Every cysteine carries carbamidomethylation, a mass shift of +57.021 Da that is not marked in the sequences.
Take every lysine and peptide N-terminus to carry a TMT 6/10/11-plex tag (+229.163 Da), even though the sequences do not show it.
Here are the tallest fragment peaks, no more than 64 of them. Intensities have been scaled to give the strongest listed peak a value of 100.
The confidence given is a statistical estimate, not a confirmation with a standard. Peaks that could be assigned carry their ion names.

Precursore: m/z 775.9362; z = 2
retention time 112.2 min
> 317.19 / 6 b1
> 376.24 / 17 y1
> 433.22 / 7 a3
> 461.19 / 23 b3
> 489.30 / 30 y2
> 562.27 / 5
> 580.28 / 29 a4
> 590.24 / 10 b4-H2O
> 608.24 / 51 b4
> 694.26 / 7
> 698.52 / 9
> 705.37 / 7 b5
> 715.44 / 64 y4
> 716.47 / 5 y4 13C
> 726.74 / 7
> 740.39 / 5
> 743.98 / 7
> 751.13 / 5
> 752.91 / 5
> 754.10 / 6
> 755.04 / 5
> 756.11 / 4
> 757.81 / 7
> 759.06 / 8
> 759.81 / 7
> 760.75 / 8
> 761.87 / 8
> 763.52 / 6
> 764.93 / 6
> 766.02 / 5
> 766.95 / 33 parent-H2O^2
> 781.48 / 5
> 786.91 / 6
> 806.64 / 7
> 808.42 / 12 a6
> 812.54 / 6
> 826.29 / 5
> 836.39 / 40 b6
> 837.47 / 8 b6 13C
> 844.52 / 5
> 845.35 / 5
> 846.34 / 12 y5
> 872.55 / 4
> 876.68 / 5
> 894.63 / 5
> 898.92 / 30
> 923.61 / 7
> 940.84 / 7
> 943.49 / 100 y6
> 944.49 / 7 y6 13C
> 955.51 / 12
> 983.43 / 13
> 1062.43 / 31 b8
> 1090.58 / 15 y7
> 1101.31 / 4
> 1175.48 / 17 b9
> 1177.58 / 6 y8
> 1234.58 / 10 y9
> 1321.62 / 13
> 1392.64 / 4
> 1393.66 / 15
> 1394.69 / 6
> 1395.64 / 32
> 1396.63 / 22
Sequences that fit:
- SGSFPMPELK - 0.99
Mods: only the fixed ones | Matched intensity: 61% | Bonds covered: 8 of 9 | From protein: Integrin alpha-1 (ITGA1, P56199) | Protein's organism: Homo sapiens | Neutral mass: 1549.858 Da

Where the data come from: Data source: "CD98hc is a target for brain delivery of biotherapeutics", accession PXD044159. Organism: Homo sapiens. Cleaved with trypsin. Fragment spectra were generated by CID and measured on Orbitrap Fusion. Fragment m/z values are accurate only to about 0.5.